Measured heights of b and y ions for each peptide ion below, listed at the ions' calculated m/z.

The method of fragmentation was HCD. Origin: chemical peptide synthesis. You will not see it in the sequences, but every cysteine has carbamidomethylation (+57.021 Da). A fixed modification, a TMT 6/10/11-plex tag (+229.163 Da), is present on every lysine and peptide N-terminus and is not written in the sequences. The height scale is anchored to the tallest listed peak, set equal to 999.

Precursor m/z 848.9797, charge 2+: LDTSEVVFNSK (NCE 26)
343.254 410 b1
376.276 270 y1
458.281 999 b2
463.308 310 y2
559.329 200 b3
577.351 380 y3
646.361 130 b4
724.419 629 y4
775.404 470 b5
823.488 509 y5
874.472 529 b6
922.556 280 y6
973.540 460 b7
1051.599 120 y7
1120.609 200 b8
1138.631 180 y8
1234.652 130 b9
1239.678 450 y9
1321.684 70 b10
1354.705 260 y10

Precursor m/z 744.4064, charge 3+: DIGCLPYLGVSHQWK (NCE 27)
345.197 130 b1
345.710 20 y3^2
376.276 490 y1
414.240 679 y4^2
457.756 719 y5^2
507.290 170 y6^2
515.303 30 b3
535.801 420 y7^2
562.355 999 y2
592.343 230 y8^2
675.333 210 b4
690.414 809 y3
722.401 410 y10^2
771.403 270 b12^2
778.943 60 y11^2
788.417 869 b5
827.473 350 y4
835.432 689 b13^2
858.958 20 y12^2
887.469 70 y13^2
914.505 420 y5
928.472 130 b14^2
944.011 70 y14^2
1013.573 50 y6
1048.533 240 b7
1070.594 220 y7
1161.618 120 b8
1183.678 40 y8
1218.639 130 b9
1317.707 130 b10
1404.740 110 b11
1443.795 40 y10

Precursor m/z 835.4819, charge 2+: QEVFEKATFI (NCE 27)
358.229 190 b1
487.271 230 b2
586.340 190 b3
610.358 220 b6^2
645.877 470 b7^2
696.400 869 b8^2
733.408 80 b4
769.935 999 b9^2
808.513 160 y5
862.451 150 b5
937.556 80 y6
1084.624 140 y7
1183.692 120 y8
1312.735 60 y9

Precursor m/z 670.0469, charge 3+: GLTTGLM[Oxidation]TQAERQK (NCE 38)
287.192 266 b1
330.721 366 y3^2
376.276 999 y1
400.276 366 b2
430.761 67 y5^2
494.790 366 y6^2
501.323 200 b3
504.334 433 y2
545.314 200 y7^2
602.371 200 b4
659.393 599 b5
703.885 67 y10^2
772.477 599 b6
804.932 100 y12^2
919.512 133 b7